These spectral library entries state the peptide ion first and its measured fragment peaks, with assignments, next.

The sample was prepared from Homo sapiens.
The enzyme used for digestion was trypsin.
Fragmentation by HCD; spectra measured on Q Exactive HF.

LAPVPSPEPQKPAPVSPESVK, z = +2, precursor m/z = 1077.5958
moz: 169.134, height: 16, ion: internal PV-28
moz: 175.119, height: 16
moz: 197.129, height: 10, ion: internal PV
moz: 282.181, height: 19, ion: b3
moz: 353.256, height: 8, ion: a4
moz: 381.250, height: 6, ion: b4
moz: 411.187, height: 8, ion: internal PSPE
moz: 451.231, height: 23
moz: 559.309, height: 11, ion: y5
moz: 635.340, height: 9
moz: 646.336, height: 6, ion: y6
moz: 682.381, height: 6, ion: y13^2
moz: 760.334, height: 5
moz: 764.396, height: 8
moz: 777.352, height: 5
moz: 795.432, height: 17, ion: y15^2
moz: 842.461, height: 10, ion: y8
moz: 878.476, height: 7, ion: y17-18^2
moz: 878.962, height: 5, ion: y17-17^2
moz: 887.473, height: 100, ion: y17^2
moz: 917.664, height: 5
moz: 985.535, height: 60, ion: y19^2
moz: 1010.553, height: 25, ion: y10
moz: 1013.506, height: 8
moz: 1021.058, height: 8, ion: y20^2
moz: 1042.440, height: 5
moz: 1059.484, height: 17
moz: 1060.447, height: 49
moz: 1067.969, height: 5
moz: 1068.548, height: 5
moz: 1069.036, height: 8
moz: 1070.881, height: 12
moz: 1071.208, height: 28
moz: 1071.542, height: 23
moz: 1119.549, height: 8
moz: 1288.661, height: 9
moz: 1363.761, height: 24, ion: y13
moz: 1374.692, height: 5
moz: 1589.853, height: 16, ion: y15
moz: 1773.944, height: 61, ion: y17
How sure: very strong

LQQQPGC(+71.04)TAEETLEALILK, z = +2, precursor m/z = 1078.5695
moz: 183.113, height: 5
moz: 225.124, height: 7, ion: b2-17
moz: 239.113, height: 14
moz: 240.097, height: 14
moz: 242.150, height: 37, ion: b2
moz: 257.125, height: 35, ion: internal QQ
moz: 260.197, height: 9, ion: y2
moz: 303.401, height: 7
moz: 353.183, height: 5, ion: b3-17
moz: 368.159, height: 7
moz: 370.209, height: 29, ion: b3
moz: 373.281, height: 5, ion: y3
moz: 387.235, height: 14
moz: 481.244, height: 6, ion: b4-17
moz: 498.268, height: 18, ion: b4
moz: 557.403, height: 6, ion: y5
moz: 686.447, height: 5, ion: y6
moz: 759.293, height: 6
moz: 829.937, height: 21, ion: y15^2
moz: 884.958, height: 5, ion: y16-18^2
moz: 885.476, height: 6
moz: 900.583, height: 7, ion: y8
moz: 949.482, height: 5, ion: y17-17^2
moz: 973.442, height: 6
moz: 1029.627, height: 8, ion: y9
moz: 1102.473, height: 11
moz: 1158.666, height: 10, ion: y10
moz: 1173.512, height: 14
moz: 1229.702, height: 13, ion: y11
moz: 1230.683, height: 5
moz: 1268.593, height: 5
moz: 1286.589, height: 16
moz: 1330.753, height: 14, ion: y12
moz: 1399.679, height: 14
moz: 1504.784, height: 5, ion: y13
moz: 1512.782, height: 6
moz: 1561.829, height: 8, ion: y14
moz: 1640.855, height: 6, ion: y15-18
moz: 1658.871, height: 100, ion: y15
moz: 1769.918, height: 7, ion: y16-17
How sure: very strong